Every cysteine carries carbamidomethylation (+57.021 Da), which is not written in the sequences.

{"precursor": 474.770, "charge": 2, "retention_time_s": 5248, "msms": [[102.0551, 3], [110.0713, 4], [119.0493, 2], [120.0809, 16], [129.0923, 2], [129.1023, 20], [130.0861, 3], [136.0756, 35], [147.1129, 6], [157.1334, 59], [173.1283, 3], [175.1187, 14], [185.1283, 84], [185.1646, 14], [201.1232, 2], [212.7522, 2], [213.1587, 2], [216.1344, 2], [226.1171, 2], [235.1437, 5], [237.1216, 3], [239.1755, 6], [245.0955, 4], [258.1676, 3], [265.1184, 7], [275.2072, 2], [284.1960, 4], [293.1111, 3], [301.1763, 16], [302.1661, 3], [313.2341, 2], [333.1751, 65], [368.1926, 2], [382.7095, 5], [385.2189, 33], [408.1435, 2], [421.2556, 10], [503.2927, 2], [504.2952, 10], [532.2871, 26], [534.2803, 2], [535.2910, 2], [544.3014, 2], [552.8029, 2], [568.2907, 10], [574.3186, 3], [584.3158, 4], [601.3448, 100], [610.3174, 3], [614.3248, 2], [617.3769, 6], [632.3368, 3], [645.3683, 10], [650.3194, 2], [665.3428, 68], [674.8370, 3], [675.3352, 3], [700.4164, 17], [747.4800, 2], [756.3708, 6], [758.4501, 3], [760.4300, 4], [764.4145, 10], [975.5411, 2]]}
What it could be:
- ALVPM(+15.99)FVR, probability 99%
Mods: oxidation on M5
Molecular formula: C44H73N11O10S
Calculated mass: 947.5263 Da
Cleavages seen: 5 of 7
Protein match: NADPH--cytochrome P450 reductase (Por, P37040)
Fragment assignments:
imm(F)	120.0809
a2	157.1334
y1	175.1187
b2	185.1283
internal-LV-CO	185.1646
internal-LV	213.1587
internal-PM(+15.99)	245.0955
b3	284.1960
y5-CH4SO++	301.1763
y5++	333.1751
y6++	382.7095
y3	421.2556
y4-CH4SO	504.2952
y4	568.2907
y5-CH4SO	601.3448
y5	665.3428
y6-CH4SO	700.4164
y6	764.4145

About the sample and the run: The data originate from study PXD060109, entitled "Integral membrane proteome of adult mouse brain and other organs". Sample organism: Mus musculus. Sample conditions: genotype: wild type; material: intestine; extract: integral membrane fraction (carbonate-extracted); time: adult. Protein cleavage by trypsin.